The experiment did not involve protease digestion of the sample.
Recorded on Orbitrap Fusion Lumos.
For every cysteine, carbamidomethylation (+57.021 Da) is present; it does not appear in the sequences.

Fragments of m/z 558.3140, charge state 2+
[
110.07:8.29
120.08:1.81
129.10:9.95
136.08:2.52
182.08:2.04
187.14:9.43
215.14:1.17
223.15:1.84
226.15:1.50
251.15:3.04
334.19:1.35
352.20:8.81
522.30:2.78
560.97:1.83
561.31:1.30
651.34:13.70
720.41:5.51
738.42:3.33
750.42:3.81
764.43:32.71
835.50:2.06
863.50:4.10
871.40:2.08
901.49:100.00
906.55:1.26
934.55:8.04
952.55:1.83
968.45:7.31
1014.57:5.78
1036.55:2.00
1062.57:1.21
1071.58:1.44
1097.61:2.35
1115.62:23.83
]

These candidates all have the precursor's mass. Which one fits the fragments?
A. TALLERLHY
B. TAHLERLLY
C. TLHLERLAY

C, i.e. TLHLERLAY.

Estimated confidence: 0.99
Peak labels: 182.08 = y1; 522.30 = y4; 651.34 = y5; 764.43 = y6; 901.49 = y7; 1014.57 = y8; 215.14 = b2; 352.20 = b3; 750.42 = b6; 863.50 = b7; 934.55 = b8; 334.19 = b3-H2O; 187.14 = a2; 906.55 = a8; 1115.62 = parent; 223.15 = internal-LH-CO; 251.15 = internal-LH; 110.07 = imm(H); 136.08 = imm(Y)